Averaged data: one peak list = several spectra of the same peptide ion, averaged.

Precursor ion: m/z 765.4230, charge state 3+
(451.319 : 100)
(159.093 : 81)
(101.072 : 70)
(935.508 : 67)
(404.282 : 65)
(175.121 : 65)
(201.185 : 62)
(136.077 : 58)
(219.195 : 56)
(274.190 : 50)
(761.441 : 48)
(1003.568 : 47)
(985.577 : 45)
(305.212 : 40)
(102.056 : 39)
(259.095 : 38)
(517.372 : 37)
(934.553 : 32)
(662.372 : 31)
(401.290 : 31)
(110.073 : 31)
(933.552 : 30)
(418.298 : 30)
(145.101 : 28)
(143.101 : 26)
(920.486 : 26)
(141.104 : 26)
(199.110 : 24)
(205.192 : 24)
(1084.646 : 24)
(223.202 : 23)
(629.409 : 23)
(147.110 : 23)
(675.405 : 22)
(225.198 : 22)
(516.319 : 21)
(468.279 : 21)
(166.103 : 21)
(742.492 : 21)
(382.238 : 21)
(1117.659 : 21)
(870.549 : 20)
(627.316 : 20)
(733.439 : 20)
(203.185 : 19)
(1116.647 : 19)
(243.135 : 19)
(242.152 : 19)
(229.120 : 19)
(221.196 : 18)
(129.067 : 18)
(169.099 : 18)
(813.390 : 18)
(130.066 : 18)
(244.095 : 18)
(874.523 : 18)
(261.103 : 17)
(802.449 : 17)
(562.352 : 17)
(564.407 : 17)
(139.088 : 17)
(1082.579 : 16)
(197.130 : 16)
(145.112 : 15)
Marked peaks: 175.121 = y1 +R | 401.290 = y3 +IL | 516.319 = y4 +D | 629.409 = y5 +L | 742.492 = y6 +L | 870.549 = y7 +Q | 985.577 = y8 +N[Deamidated] | 1084.646 = y9 +V | 404.282 = b1 +[iTRAQ8plex]-V | 517.372 = b2 +L | 733.439 = b4 +SE | 935.508 = b6 +SD | 1082.579 = b7 +F | 101.072 = imm. Q | 102.056 = imm. E | 305.212 = tag ion
Likeliest peptide: [iTRAQ8plex]-VLSESDFQVN[Deamidated]QLLDILR
Est. probability: 99%
PTMs: an iTRAQ 8-plex tag on the N-terminus and deamidation on N10
Elemental formula: C95[13C]7H168N25[15N]O33
Monoisotopic mass: 2293.2472 Da
Cleavages seen: 13 of 16
Residues whose order the peaks leave open: S3-E4, S5-D6

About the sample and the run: The sample comes from Escherichia coli. Precursor fragmentation: HCD.